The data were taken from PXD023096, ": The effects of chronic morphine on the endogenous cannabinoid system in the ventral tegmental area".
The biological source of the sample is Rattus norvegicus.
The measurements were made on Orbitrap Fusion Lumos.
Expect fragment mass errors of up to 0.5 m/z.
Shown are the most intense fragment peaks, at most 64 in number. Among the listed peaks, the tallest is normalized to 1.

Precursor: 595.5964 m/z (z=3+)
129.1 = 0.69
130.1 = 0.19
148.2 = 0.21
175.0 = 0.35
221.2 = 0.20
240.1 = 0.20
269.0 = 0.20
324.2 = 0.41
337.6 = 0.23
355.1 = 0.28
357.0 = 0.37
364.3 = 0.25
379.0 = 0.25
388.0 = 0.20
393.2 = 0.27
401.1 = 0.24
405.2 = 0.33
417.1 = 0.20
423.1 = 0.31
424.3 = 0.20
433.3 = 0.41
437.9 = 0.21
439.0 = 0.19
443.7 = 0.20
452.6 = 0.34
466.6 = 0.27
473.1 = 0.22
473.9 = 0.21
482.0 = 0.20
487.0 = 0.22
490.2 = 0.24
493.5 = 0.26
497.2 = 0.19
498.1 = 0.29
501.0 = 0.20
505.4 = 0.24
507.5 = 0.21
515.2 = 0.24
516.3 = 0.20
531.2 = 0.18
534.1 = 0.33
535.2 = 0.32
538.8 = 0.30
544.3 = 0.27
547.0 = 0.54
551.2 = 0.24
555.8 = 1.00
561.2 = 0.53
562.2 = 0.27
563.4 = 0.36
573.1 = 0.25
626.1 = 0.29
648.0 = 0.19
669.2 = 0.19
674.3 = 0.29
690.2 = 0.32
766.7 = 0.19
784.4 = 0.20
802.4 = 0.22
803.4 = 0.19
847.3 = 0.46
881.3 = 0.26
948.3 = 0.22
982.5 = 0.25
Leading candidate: ERM(+15.99)EQFTAQNEEEK (confidence 0.99)
Mods: oxidation on M3 | Formula: C72H113N21O30S | Theoretical neutral mass: 1783.7683 Da | Precursor error: -0.5 ppm | Explained intensity: 14% | Bond coverage: 5 of 13 | Organism: Rattus norvegicus | Observed mass: 1783.767 Da
Labelled peaks:
- 129.1: y1-H2O
- 405.2: y3
- 424.3: y7^2
- 505.4: b8^2
- 534.1: y4
- 690.2: b5
- 847.3: y7